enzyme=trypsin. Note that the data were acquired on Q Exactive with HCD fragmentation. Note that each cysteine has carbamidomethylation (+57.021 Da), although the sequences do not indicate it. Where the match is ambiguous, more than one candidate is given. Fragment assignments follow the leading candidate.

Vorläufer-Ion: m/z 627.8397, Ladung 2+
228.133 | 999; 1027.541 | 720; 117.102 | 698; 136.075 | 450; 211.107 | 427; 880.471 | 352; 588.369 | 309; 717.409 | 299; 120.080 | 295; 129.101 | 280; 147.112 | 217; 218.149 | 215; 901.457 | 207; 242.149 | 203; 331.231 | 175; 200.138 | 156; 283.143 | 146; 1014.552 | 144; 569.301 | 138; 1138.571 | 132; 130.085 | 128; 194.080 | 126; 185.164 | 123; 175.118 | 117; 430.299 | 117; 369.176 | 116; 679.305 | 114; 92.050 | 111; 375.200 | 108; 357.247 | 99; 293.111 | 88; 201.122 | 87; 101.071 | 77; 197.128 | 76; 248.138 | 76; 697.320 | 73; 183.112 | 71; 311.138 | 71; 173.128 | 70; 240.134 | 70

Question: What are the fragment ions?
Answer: 147.112 -> y1, 218.149 -> y2, 331.231 -> y3, 430.299 -> y4, 588.369 -> y6, 717.409 -> y7, 880.471 -> y8, 1027.541 -> y9, 228.133 -> b2, 375.200 -> b3, 129.101 -> y1-H2O, 130.085 -> y1-NH3, 201.122 -> y2-NH3, 1138.571 -> y10-NH3, 569.301 -> y10-H2O^2+, 211.107 -> b2-NH3, 200.138 -> a2, 283.143 -> FY-CO internal, 293.111 -> YE internal, 311.138 -> FY internal, 101.071 -> imm. Q, 120.080 -> imm. F, 136.075 -> imm. Y

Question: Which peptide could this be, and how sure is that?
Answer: VQFYEGTVIAK
Certainty: 0.99

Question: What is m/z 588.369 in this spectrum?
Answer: m/z 588.369 is labelled y6, which refers to the last 6 residues (GTVIAK), charge 1+.

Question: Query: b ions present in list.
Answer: b2 and b3.

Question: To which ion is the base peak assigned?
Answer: The peak at m/z 228.133 is b2: the first 2 residues (VQ), charge 1+.